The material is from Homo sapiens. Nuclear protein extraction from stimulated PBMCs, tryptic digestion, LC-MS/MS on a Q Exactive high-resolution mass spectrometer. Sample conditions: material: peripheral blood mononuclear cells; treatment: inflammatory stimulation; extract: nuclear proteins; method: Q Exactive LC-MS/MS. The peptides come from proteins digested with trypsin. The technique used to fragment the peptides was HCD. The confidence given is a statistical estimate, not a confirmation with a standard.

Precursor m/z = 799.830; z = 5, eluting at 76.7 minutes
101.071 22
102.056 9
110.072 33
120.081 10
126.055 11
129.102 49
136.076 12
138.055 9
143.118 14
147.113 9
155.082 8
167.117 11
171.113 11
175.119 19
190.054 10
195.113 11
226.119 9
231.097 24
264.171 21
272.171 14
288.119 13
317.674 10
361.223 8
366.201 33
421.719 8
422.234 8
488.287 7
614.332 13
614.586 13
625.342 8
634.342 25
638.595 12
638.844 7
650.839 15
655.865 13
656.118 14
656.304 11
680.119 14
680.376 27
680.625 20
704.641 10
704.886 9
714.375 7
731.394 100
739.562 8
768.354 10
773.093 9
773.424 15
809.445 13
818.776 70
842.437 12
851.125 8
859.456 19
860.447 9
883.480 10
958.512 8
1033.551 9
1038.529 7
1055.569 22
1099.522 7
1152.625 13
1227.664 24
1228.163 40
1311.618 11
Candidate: GLLVDRPSETKTEEQ[Deamidated]GIPRPLHPPPPPPVQPPQHPR (tentative) or GLLVDRPSETKTEEQGIPRPLHPPPPPPVQPPQHPR as its M+1 isotope (doubtful)
A deamidated peptide is hard to tell from a heavier isotope of the unmodified one.
Protein: Apoptotic chromatin condensation inducer in the nucleus (ACIN1, Q9UKV3)
Residues: 1097-1132
Taxon: Homo sapiens
Neutral mass: 3994.114 Da
Fragment annotation under the best match: imm Q 101.07, imm E 102.06, imm H 110.07, a2 143.12, int PP-28 167.12, b2 171.11, y1 175.12, int PP 195.11, int QP 226.12, int ET 231.10, y2 272.17, y5^2 317.67, y6^2 366.20, y7-17^2 421.72, int PPPPV 488.29, y11^2 625.34, y5 634.34, y6-17 714.38, y6 731.39, b21^3 773.42, y7-17 842.44, y7 859.46, y8 958.51, y9 1055.57, y10 1152.63, b22^2 1228.16